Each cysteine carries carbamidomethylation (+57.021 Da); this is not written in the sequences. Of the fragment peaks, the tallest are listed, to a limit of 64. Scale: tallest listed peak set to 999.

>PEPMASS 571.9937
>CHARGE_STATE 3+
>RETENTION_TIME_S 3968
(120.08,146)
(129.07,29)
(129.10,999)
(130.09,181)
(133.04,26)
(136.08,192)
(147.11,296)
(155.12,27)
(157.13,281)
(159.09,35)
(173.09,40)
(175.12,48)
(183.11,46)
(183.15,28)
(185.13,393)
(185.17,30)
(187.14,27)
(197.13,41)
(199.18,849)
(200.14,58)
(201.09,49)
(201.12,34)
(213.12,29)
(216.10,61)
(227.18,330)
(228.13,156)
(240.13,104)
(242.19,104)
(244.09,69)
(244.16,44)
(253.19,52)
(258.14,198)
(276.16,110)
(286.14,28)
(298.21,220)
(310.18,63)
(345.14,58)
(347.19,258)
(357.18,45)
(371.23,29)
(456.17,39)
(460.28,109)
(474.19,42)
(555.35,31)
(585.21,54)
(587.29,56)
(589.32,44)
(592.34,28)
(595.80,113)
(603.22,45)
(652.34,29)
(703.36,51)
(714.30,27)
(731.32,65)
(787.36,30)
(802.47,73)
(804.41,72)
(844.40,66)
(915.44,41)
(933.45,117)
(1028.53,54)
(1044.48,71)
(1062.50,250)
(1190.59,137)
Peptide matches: {"ILALIKEETNEIAEK": "99%"}
Calculated monoisotopic mass: 1712.9560 Da
Precursor error: +1.9 ppm
Explained intensity: 76%
Backbone bonds with an ion: 13 of 14
From protein: DNA gyrase subunit A (gyrA, Q73QZ8)
Position in protein: 468-482
Taxon: Treponema denticola
Measured neutral mass: 1712.959 Da
Order taken from the database: none
Fragment ions: y(1)-18 129.10, a(2) 199.18, int. LA 185.13, b(2) 227.18, y(1) 147.11, int. LA-28 157.13, y(3) 347.19, y(9) 1062.50, b(3) 298.21, y(2)-18 258.14, y(1)-17 130.09, y(10) 1190.59, y(8) 933.45, y(10)^2+ 595.80, y(2) 276.16, y(4) 460.28, int. IK 242.19, y(7) 804.41, y(9)-18 1044.48, int. NE 244.09, int. TN 216.10, int. ETN 345.14, y(10)-17^2+ 587.29, y(6) 703.36, int. AE 201.09, int. NEI 357.18, y(5) 589.32, int. EETN 474.19, y(8)-18 915.44, int. AE-28 173.09, int. IKE 371.23, y(11)^2+ 652.34

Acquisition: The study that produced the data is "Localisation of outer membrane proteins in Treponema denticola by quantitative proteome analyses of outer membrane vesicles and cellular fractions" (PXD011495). The sample analysed here came from Treponema denticola ATCC 35405. Conditions of this sample: strain: ATCC 35405. Protease: trypsin. MS2 spectra: HCD, acquired on Q Exactive.